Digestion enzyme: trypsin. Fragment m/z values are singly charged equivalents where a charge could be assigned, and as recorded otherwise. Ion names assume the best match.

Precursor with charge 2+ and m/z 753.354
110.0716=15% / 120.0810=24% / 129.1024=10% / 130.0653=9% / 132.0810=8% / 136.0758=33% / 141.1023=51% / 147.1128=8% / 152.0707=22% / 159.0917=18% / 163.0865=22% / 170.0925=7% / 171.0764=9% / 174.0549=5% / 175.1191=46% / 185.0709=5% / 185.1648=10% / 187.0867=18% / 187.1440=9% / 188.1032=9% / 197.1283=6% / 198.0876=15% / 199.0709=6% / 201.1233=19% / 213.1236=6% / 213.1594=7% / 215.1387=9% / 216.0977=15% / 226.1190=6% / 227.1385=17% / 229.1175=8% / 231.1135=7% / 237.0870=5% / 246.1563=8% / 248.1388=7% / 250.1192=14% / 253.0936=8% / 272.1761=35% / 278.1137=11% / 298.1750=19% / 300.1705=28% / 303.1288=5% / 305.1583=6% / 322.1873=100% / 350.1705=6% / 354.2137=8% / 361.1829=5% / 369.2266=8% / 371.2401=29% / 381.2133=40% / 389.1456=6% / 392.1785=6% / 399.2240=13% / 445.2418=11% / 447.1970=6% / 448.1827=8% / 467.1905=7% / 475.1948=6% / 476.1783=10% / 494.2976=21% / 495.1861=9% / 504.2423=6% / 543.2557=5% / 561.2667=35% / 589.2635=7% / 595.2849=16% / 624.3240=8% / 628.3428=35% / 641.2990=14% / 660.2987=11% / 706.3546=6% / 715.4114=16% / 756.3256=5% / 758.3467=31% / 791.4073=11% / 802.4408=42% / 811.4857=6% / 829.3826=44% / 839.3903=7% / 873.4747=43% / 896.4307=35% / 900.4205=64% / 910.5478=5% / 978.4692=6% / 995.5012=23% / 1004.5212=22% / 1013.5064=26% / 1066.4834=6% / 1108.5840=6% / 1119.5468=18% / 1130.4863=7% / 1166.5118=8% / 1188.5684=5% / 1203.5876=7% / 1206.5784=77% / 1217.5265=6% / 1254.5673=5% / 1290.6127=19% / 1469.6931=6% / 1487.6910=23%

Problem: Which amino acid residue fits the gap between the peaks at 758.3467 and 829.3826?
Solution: Difference 71.0359, in line with alanine (A) (residue mass 71.0371).

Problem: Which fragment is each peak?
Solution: 120.08 is Imm-F, 136.08 is Imm-Y, 159.09 is Imm-W, 175.12 is y1, 188.10 is a2, 198.09 is b2-H2O, 199.07 is b2-NH3, 216.10 is b2, 303.13 is b3, 305.16 is y2-NH3, 322.19 is y2, 475.19 is b4-H2O, 476.18 is b4-NH3, 589.26 is b5-NH3, 595.28 is y5, 660.30 is b6-NH3, 758.35 is y6, 829.38 is y7, 900.42 is y8, 995.50 is y9-H2O, 1013.51 is y9, 1166.51 is b11-H2O, 1203.59 is y10, 1290.61 is y11

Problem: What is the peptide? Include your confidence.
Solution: QSSW[Trp->Kynurenin]LAAYSADFR (0.90)

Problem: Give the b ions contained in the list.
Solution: b2 and b3.

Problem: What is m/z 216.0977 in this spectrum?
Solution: It is b2 at m/z 216.0977: the first 2 residues (QS), charge 1+.

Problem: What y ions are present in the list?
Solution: y1, y2, y5, y6, y7, y8, y9, y10 and y11.